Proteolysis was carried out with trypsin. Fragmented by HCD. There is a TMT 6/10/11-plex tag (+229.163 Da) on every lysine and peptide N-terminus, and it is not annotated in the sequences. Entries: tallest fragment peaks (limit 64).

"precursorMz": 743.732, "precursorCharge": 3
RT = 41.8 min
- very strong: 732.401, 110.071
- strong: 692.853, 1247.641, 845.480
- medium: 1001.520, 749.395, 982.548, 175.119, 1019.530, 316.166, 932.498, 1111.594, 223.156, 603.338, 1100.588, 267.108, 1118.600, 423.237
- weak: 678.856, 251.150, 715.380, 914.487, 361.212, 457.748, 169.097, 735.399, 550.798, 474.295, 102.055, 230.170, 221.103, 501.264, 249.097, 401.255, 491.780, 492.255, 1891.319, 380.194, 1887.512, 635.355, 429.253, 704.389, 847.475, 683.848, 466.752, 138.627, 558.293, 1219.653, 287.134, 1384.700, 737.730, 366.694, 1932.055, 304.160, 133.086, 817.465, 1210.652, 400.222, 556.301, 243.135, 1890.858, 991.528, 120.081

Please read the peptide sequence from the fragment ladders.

The precursor m/z of 743.732 at charge 3+ translates to a neutral mass of 2228.174 Da.

Reading from the C-terminal end, the y series starts at water plus a proton (19.018):
y1 175.119: +156.101 = R
y2 304.160: +129.041 = E
y ion 635.355: +331.195 = a gap, not read here
y ion 732.401: +97.046 = P
y ion 982.548: +250.147 = a mass that would fit H + L/I
y ion 1111.594: +129.046 = E
y ion 1210.652: +99.058 = V
Delta mass, final y ion to intact peptide (MH+): 1018.53 = a gap, not read here

b fragments, read from the N-terminus, starting with one proton (1.007):
b1 361.212: +360.205 = M with the terminal +229.16
b2 474.295: +113.083 = L/I
b3 603.338: +129.043 = E
b ion 932.498: +329.160 = a gap, not read here
b ion 1019.530: +87.032 = S
b ion 1118.600: +99.070 = V
b ion 1247.641: +129.041 = E
b ion 1384.700: +137.059 = H

Between the cleavages of b 1384.700 and y 732.401, by the precursor mass: 113.09 = L/I

The steps fix MLE[329.160]SVEHLP[331.195]ER, where a mass stands for residues that they leave open. L stands for leucine or isoleucine, which have the same mass.

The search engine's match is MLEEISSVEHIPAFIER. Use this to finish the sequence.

The gap of 329.160 is EIS, calculated 329.159.
The gap of 331.195 is AFI, calculated 331.190.
The peptide's calculated mass is 2228.171 Da.

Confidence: 90%
Ion assignments: immonium E at 102.055, immonium H at 110.071, immonium F at 120.081, int PA at 169.097, y1 at 175.119, int HI-CO at 223.156, cleaved tag at 230.170, int LE at 243.135, int EH-H2O at 249.097, int HI at 251.150, int EH at 267.108, y2-NH3 at 287.134, y2 at 304.160, int PAF at 316.166, b1 at 361.212, int EHI at 380.194, y3-NH3 at 400.222, int IPAF at 429.253, b2 at 474.295, y8++ at 491.780, y9++ at 556.301, int PAFIE at 558.293, b3 at 603.338, y5 at 635.355, b10-H2O++ at 683.848, b10++ at 692.853, y6-NH3 at 715.380, y6 at 732.401, precursor-H2O+++ at 737.730, b11++ at 749.395, b6-H2O at 914.487, b6 at 932.498, y8 at 982.548, b7-H2O at 1001.520, b7 at 1019.530, b8-H2O at 1100.588, y9 at 1111.594, b8 at 1118.600, y10 at 1210.652, a9 at 1219.653, b9 at 1247.641, b10 at 1384.700